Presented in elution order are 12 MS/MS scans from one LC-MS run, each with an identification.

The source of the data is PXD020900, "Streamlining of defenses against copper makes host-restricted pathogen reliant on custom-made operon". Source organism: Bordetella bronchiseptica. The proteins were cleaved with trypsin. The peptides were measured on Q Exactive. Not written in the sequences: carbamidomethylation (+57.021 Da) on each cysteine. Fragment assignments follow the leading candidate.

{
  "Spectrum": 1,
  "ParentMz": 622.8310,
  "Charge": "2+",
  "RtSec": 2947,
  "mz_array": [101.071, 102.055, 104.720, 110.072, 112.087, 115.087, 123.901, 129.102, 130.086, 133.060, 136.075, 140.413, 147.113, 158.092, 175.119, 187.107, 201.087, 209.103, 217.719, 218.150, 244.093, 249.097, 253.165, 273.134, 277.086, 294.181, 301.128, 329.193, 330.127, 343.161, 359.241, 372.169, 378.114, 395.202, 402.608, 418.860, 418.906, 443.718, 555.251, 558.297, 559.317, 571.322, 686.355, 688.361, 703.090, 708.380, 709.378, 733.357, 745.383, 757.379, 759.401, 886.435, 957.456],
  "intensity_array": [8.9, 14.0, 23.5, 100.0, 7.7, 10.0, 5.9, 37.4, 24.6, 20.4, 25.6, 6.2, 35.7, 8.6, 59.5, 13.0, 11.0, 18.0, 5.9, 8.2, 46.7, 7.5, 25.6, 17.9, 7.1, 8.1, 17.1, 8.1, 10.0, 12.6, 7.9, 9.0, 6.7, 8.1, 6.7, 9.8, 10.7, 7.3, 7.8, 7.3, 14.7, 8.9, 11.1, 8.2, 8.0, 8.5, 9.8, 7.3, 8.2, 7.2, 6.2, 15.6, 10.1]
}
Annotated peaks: 175.119: y1; 359.241: y3; 559.317: y5; 688.361: y6; 759.401: y7; 686.355: b6; 757.379: b7; 886.435: b8; 443.718: b8^2; 957.456: b9; 158.092: y1-17; 253.165: b2-17; 330.127: int EAE; 102.055: Imm-E; 112.087: Imm-R-17
Peptide candidates: {"LRESAEAEAIR": "99%"}
Mods: none; Explained intensity: 26%; Bond coverage: 7 of 10; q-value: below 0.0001; Protein's organism: Bordetella bronchiseptica

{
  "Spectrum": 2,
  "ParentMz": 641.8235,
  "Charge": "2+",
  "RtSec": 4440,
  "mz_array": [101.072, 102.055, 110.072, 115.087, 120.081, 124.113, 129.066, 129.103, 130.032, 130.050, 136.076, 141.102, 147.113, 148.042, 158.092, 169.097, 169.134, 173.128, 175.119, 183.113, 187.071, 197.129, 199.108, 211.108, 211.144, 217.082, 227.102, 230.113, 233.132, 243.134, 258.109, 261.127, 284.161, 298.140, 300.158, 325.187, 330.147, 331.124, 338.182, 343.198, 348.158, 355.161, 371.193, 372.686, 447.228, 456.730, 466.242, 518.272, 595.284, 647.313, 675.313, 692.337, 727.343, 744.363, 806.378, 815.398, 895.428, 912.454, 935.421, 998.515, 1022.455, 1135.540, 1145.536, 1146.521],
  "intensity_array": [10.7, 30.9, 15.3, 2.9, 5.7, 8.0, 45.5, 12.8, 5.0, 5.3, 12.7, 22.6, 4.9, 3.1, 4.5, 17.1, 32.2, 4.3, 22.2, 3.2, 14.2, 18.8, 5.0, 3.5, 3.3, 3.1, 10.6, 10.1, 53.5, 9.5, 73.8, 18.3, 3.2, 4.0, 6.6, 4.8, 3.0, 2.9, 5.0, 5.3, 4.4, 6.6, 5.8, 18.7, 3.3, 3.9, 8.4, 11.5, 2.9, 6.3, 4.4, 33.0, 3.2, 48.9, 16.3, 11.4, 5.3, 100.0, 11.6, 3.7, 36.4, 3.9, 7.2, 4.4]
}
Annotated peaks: 175.119: y1; 447.228: y4; 518.272: y5; 647.313: y6; 744.363: y7; 372.686: y7^2; 815.398: y8; 912.454: y9; 456.730: y9^2; 129.066: b2; 258.109: b3; 371.193: b4; 158.092: y1-17; 727.343: y7-17; 895.428: y9-17; 101.072: a2; 230.113: a3; 343.198: a4; 141.102: int PA-28; 169.097: int PA; 187.071: int GE; 199.108: int PE-28; 211.144: int LP; 227.102: int PE; 243.134: int EL; 298.140: int APE; 300.158: int GEL; 102.055: Imm-E
Peptide candidates: {"AGELPAPEANGTR": "99%"}
Mods: none; Explained intensity: 58%; Bond coverage: 9 of 12; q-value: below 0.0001; Protein's organism: Bordetella bronchiseptica
Likely co-fragmented peptide: M[Oxidation]LSENPEQYR/2 at m/z 641.79, with 261.127: b2; 338.182: y2; 348.158: b3; 466.242: y3; 595.284: y4; 692.337: y5; 806.378: y6; 935.421: y7; 1022.455: y8; 1135.540: y9

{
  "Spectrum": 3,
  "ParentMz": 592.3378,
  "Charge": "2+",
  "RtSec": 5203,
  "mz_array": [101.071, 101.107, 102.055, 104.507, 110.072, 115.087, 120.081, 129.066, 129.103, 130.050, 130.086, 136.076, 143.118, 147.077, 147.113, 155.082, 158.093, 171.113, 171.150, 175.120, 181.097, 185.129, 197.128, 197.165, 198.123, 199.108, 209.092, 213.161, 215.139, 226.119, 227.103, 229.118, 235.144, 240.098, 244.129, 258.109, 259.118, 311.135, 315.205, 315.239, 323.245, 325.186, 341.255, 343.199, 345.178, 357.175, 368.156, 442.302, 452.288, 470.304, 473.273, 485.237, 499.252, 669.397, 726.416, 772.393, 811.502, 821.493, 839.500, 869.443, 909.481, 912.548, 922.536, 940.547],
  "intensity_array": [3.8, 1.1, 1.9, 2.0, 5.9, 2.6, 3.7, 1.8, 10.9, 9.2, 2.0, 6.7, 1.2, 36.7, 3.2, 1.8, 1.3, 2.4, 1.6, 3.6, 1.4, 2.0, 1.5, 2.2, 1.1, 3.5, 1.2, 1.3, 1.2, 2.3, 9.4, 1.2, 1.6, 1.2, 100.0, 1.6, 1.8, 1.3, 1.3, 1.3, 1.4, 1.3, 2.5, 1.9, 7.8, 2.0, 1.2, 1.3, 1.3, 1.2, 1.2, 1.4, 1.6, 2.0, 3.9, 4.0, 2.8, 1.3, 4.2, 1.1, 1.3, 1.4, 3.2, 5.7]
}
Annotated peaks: 147.077: y1; 244.129: y2; 345.178: y3; 341.255: b3; 669.397: b6; 726.416: b7; 839.500: b8; 940.547: b9; 129.066: y1-18; 130.050: y1-17; 226.119: y2-18; 227.103: y2-17; 323.245: b3-18; 452.288: b4-18; 821.493: b8-18; 922.536: b9-18; 101.107: a1; 811.502: a8; 912.548: a9; 143.118: int GI-28; 171.113: int GI; 181.097: int TP-18; 197.128: int IT-18; 199.108: int TP; 213.161: int LV; 215.139: int IT; 229.118: int VE; 240.098: int EQ-18; 258.109: int EQ; 343.199: int AGIT; 357.175: int VEQ; 101.071: Imm-Q; 102.055: Imm-E
Peptide candidates: {"KLVEQAGITPQ": "99%"}
Mods: none; Explained intensity: 75%; Bond coverage: 6 of 10; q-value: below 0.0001; Protein's organism: Bordetella bronchiseptica

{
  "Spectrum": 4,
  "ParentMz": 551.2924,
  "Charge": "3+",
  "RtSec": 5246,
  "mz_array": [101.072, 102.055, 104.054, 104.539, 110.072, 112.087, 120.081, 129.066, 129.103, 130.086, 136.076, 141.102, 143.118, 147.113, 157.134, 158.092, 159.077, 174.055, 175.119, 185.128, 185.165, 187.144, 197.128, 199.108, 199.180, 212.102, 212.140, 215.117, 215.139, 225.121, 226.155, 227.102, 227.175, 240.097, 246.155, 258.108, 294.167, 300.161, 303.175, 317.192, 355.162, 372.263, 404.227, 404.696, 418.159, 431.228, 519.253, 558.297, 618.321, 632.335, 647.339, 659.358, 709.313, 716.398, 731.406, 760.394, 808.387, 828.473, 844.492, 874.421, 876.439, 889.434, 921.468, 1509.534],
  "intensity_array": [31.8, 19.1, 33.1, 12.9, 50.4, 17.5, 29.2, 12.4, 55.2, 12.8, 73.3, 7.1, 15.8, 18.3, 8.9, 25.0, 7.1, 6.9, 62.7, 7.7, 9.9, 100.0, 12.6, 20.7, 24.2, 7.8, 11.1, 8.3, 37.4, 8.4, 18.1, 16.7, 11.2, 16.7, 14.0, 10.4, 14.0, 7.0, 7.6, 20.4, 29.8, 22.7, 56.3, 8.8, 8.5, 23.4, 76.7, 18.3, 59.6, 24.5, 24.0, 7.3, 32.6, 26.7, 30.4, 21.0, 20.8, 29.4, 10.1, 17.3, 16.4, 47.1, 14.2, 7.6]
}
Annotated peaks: 175.119: y1; 303.175: y3; 404.227: y4; 519.253: y5; 618.321: y6; 731.406: y7; 844.492: y8; 294.167: b2; 431.228: b3; 709.313: b5; 355.162: b5^2; 808.387: b6; 404.696: b6^2; 921.468: b7; 158.092: y1-17; 215.117: y2-17; 110.072: Imm-H; 112.087: Imm-R-17; 136.076: Imm-Y
Peptide candidates: {"RHHYDVLIVDTAGR": "99%"}
Mods: none; Explained intensity: 41%; Bond coverage: 10 of 13; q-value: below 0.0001; Protein's organism: Bordetella bronchiseptica
Likely co-fragmented peptide: TLEQLSDAAR/2 at m/z 552.29, with 215.139: b2; 246.155: y2; 317.192: y3; 632.335: y6; 760.394: y7; 889.434: y8

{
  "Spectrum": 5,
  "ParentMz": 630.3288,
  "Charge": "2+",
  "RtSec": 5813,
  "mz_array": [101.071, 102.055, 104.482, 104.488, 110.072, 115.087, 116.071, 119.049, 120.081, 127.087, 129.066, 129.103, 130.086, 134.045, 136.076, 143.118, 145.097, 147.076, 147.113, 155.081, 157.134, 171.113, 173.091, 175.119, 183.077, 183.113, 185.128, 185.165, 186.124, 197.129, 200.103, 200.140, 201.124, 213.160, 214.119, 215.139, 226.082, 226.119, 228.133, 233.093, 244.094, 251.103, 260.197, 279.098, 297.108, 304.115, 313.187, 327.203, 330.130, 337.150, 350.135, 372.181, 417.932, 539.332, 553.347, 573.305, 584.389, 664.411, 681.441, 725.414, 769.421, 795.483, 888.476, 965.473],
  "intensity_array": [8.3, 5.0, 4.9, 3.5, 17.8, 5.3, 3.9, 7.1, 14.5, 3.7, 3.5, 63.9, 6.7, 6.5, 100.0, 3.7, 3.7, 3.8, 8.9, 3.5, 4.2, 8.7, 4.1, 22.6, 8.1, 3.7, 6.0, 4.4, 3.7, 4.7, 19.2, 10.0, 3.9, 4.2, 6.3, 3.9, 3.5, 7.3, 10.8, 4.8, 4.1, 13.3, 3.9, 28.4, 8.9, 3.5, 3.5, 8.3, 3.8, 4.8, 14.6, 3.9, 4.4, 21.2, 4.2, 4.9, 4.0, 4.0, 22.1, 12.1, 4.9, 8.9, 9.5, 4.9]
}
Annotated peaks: 175.119: y1; 539.332: y5; 725.414: y6; 888.476: y7; 244.094: b2; 226.082: b2-18; 102.055: a1; 136.076: Imm-Y
Peptide candidates: {"ENKYWPPVAR": "98%"}
Mods: none; Explained intensity: 28%; Bond coverage: 5 of 9; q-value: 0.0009; Protein's organism: Bordetella bronchiseptica
Likely co-fragmented peptide: YDALNPPALRK/2 at m/z 629.35, with 147.113: y1; 279.098: b2; 350.135: b3; 584.389: y5; 681.441: y6; 795.483: y7

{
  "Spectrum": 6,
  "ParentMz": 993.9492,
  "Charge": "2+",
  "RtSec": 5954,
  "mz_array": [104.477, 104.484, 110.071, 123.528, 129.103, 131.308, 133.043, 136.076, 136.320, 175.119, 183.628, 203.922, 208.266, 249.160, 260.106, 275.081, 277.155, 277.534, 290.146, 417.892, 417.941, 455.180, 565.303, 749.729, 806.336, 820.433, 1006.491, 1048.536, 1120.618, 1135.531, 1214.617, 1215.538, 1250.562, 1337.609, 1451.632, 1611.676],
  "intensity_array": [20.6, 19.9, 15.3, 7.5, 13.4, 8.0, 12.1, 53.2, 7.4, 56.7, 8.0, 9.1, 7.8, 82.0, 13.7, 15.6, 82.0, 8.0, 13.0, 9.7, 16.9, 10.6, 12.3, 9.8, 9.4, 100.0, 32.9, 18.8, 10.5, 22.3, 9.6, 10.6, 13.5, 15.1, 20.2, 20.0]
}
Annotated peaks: 175.119: y1; 290.146: y2; 565.303: y4; 820.433: y7; 1006.491: y9; 1135.531: y10; 1250.562: y11; 1337.609: y12; 1451.632: y13; 1611.676: y14; 806.336: y14^2; 277.155: b2; 249.160: a2; 260.106: int VC; 275.081: int CN; 133.043: Imm-C(cam); 136.076: Imm-Y
Peptide candidates: {"YLVCNSDEGEPGTFKDR": "99%"}
Mods: only the fixed ones; Explained intensity: 72%; Bond coverage: 11 of 16; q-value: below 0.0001; Protein's organism: Bordetella bronchiseptica

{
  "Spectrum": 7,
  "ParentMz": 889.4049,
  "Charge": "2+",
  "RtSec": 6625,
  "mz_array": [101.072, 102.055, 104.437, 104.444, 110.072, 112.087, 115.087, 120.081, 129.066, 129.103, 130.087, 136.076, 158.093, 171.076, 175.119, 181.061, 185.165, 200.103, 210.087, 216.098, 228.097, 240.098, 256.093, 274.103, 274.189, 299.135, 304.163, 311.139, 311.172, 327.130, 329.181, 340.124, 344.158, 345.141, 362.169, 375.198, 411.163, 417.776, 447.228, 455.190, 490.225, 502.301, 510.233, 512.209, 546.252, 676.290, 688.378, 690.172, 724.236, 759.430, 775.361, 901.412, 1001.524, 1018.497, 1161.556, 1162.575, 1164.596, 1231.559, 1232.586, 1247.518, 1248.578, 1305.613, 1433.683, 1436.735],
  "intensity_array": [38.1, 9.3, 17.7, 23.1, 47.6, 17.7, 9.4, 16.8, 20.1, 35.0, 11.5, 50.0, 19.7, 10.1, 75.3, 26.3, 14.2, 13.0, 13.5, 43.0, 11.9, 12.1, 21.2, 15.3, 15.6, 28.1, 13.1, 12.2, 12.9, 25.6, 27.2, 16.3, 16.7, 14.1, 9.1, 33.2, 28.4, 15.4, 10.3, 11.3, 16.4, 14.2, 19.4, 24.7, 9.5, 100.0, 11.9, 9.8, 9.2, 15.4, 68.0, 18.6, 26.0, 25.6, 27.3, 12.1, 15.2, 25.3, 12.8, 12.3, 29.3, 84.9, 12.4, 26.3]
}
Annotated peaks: 175.119: y1; 304.163: y2; 375.198: y3; 490.225: y4; 676.290: y6; 775.361: y7; 1001.524: y9; 1161.556: y10; 1248.578: y11; 1305.613: y12; 1433.683: y13; 274.103: b3; 345.141: b4; 158.093: y1-17; 1231.559: y11-17; 256.093: b3-18; 327.130: b4-18; 455.190: b5-18; 512.209: b6-18; 102.055: a1; 129.066: int GA; 200.103: int AQ; 216.098: int SGA; 344.158: int SGAQ; 101.072: Imm-Q; 112.087: Imm-R-17
Peptide candidates: {"ESGAQGSCILVGEDAER": "99%"}
Mods: only the fixed ones; Explained intensity: 54%; Bond coverage: 12 of 16; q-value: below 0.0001; Protein's organism: Bordetella bronchiseptica

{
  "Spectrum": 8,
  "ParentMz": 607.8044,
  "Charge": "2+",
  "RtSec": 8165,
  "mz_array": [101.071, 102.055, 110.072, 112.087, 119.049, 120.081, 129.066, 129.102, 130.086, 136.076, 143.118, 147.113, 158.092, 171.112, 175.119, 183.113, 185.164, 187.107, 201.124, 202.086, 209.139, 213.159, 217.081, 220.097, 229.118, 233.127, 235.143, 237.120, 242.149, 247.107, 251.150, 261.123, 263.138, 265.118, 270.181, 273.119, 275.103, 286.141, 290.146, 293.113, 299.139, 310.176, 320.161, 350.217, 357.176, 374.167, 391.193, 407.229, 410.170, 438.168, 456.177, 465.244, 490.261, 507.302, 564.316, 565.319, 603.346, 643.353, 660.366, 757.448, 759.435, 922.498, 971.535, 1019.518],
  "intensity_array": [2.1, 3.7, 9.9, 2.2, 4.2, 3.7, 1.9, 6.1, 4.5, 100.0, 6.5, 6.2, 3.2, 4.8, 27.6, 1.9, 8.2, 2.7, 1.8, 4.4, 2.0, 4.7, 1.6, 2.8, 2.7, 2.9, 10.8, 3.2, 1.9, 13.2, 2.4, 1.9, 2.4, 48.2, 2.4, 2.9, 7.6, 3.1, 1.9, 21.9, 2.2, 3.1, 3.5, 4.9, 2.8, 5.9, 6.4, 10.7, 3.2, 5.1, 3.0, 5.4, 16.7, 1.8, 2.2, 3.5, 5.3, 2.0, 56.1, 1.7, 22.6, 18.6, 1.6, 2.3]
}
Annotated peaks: 175.119: y1; 290.146: y2; 391.193: y3; 490.261: y4; 603.346: y5; 660.366: y6; 759.435: y7; 922.498: y8; 293.113: b2; 456.177: b3; 158.092: y1-17; 273.119: y2-17; 374.167: y3-17; 275.103: b2-18; 438.168: b3-18; 102.055: a1; 265.118: a2; 143.118: int GI-28; 171.112: int GI; 183.113: int VT-18; 185.164: int IV-28; 201.124: int VT; 213.159: int IV; 217.081: int TD; 235.143: int YV-28; 263.138: int YV; 270.181: int VGI; 320.161: int YVG; 112.087: Imm-R-17; 136.076: Imm-Y
Peptide candidates: {"EYYVGIVTDR": "99%"}
Mods: none; Explained intensity: 76%; Bond coverage: 8 of 9; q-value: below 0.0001; Protein's organism: Bordetella bronchiseptica
Likely co-fragmented peptide: AGIDVLHVPYK/2 at m/z 606.34, with 129.066: b2; 147.113: y1; 242.149: b3; 310.176: y2; 357.176: b4; 407.229: y3; 643.353: y5

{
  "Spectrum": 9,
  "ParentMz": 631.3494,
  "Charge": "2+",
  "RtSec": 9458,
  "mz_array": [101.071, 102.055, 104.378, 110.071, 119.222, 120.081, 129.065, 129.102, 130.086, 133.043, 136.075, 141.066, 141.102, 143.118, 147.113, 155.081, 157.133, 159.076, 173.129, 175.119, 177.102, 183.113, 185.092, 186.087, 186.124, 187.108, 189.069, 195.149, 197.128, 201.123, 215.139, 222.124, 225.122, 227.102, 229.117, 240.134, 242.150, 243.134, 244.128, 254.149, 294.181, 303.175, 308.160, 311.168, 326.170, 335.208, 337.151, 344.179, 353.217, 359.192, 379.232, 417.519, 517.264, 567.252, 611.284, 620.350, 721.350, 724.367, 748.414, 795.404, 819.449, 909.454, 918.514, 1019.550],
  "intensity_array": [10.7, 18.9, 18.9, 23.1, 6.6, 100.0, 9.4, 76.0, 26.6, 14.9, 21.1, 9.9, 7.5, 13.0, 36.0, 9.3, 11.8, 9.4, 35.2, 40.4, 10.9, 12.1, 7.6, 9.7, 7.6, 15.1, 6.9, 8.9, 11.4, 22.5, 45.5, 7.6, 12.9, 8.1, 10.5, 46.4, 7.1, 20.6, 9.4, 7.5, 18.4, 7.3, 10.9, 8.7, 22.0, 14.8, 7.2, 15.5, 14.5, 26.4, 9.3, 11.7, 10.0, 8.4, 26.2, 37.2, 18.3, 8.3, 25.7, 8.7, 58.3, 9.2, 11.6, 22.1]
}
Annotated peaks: 175.119: y1; 303.175: y2; 620.350: y5; 748.414: y6; 819.449: y7; 918.514: y8; 1019.550: y9; 243.134: b2; 344.179: b3; 225.122: b2-18; 326.170: b3-18; 102.055: a1; 215.139: a2; 101.071: Imm-Q; 120.081: Imm-F
Peptide candidates: {"ELTVAQGFLQR": "99%"}
Mods: none; Explained intensity: 37%; Bond coverage: 7 of 10; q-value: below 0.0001; Protein's organism: Bordetella bronchiseptica

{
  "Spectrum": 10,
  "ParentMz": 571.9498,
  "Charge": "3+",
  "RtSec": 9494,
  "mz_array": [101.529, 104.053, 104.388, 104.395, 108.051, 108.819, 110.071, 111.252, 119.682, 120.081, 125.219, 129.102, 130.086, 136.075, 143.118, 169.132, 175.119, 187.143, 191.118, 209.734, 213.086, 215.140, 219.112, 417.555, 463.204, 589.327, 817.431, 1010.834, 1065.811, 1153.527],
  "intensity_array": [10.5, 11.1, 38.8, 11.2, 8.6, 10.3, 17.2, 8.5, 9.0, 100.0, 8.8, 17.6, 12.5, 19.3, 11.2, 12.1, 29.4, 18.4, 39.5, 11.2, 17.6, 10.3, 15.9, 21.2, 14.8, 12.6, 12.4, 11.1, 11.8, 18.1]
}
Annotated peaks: 175.119: y1; 463.204: y3; 1153.527: y9; 219.112: b2; 191.118: a2; 187.143: int LT-28; 213.086: int PD; 215.140: int LT; 110.071: Imm-H; 120.081: Imm-F
Peptide candidates: {"AFAGLTPDLDLHCQR": "90%"}
Mods: only the fixed ones; Explained intensity: 51%; Bond coverage: 4 of 14; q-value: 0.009; Protein's organism: Bordetella bronchiseptica

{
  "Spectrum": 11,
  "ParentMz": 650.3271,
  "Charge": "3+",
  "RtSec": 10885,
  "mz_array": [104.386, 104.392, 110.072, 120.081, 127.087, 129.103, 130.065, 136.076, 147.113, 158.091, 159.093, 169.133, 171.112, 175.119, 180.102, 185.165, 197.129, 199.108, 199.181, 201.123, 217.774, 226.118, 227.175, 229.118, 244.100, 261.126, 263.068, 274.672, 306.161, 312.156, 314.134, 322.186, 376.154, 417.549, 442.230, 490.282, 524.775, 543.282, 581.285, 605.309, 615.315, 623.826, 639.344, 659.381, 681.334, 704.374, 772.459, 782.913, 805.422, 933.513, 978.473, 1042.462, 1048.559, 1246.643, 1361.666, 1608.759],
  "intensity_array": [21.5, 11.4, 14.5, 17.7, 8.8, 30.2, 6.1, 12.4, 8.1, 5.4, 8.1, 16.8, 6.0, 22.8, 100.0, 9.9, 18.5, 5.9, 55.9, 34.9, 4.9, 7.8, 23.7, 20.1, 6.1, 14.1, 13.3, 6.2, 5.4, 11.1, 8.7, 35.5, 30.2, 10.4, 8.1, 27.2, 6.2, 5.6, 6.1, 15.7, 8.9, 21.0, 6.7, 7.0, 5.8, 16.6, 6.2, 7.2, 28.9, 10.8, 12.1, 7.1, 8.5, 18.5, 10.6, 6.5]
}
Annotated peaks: 175.119: y1; 306.161: y2; 490.282: y4; 605.309: y5; 704.374: y6; 805.422: y7; 933.513: y8; 1048.559: y9; 524.775: y9^2; 1246.643: y11; 623.826: y11^2; 1361.666: y12; 681.334: y12^2; 261.126: b2; 376.154: b3; 158.091: y1-17; 615.315: y11-17^2; 197.129: b2-64; 312.156: b3-64; 314.134: int DPT; 442.230: int PTDK
Peptide candidates: {"LM[Oxidation]DIVDPTDKTVDALMR": "99%"}
Mods: oxidation on M2; Explained intensity: 35%; Bond coverage: 12 of 16; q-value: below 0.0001; Protein's organism: Bordetella bronchiseptica

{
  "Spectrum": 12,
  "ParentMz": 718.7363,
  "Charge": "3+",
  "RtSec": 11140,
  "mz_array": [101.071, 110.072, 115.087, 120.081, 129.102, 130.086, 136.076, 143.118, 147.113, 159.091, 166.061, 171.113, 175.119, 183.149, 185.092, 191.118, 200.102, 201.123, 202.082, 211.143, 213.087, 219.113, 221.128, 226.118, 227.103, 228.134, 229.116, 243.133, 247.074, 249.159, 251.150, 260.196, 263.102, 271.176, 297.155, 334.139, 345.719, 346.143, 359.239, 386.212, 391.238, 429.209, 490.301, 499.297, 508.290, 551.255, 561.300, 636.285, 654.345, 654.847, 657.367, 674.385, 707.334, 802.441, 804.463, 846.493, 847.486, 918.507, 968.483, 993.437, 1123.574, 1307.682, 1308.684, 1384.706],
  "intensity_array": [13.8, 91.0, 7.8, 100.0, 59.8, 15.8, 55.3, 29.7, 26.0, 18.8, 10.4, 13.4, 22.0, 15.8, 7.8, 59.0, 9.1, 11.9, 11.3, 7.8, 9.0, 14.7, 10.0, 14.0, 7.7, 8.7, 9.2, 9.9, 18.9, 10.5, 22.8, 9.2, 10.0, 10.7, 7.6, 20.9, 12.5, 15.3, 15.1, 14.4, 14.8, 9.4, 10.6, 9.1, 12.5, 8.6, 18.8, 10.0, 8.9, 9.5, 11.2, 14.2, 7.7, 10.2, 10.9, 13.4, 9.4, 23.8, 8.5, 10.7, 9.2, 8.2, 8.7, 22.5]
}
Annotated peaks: 147.113: y1; 260.196: y2; 391.238: y3; 490.301: y4; 804.463: y7; 918.507: y8; 251.150: b2; 508.290: b4; 129.102: y1-18; 130.086: y1-17; 429.209: int INSN; 110.072: Imm-H; 136.076: Imm-Y
Peptide candidates: {"LHKEPIIEYINSNIVMLK": "90%"}
Mods: none; Explained intensity: 32%; Bond coverage: 8 of 17; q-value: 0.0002; Protein's organism: Bordetella bronchiseptica